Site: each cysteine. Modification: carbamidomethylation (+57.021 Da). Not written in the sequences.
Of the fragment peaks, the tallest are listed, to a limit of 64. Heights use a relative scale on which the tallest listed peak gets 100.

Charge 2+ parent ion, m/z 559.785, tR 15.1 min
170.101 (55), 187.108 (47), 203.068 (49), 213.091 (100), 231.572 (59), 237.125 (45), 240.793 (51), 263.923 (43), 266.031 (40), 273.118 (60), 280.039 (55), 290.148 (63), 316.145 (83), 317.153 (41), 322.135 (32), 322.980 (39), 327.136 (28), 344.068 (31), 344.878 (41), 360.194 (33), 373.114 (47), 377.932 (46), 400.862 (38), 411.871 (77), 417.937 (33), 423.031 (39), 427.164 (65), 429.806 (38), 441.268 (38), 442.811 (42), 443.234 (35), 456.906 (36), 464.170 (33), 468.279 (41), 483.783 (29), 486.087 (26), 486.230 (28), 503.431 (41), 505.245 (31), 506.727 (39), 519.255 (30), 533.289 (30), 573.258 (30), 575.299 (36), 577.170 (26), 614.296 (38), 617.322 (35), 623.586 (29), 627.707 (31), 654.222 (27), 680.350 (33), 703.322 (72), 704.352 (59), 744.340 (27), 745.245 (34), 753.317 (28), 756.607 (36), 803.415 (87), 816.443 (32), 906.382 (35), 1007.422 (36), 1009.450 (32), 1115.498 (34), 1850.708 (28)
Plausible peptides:
  SDIVSVLDDR | 99%
PTMs: none | Formula: C46H79N13O19 | Matched intensity: 16% | Protein: Uncharacterized protein (VNG_0331H, Q9HSA0) | Residues: 97-106 | Order not fixed by the main ion series: S1-D2, V6-D8, D9-R10
Annotation:
203.068: b2
273.118: y2-NH3
290.148: y2
316.145: b3
617.322: y5
704.352: y6
803.415: y7

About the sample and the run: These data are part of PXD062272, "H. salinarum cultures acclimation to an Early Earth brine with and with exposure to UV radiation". In terms of species, the sample is from Halobacterium salinarum NRC-1. Cell envelopes isolated by ultracentrifugation and sucrose gradient; proteins isolated by methanol/chloroform/water extraction, then reduced, alkylated, trypsin-digested and C18-desalted; reversed-phase UHPLC on ESI-Q-TOF (maXis II), positive mode, data-dependent MS/MS. The sample: strain: NRC-1; material: cell envelope extract; extract: cell envelope proteins, tryptic digest. Enzyme used for proteolysis: trypsin. Instrument: maXis.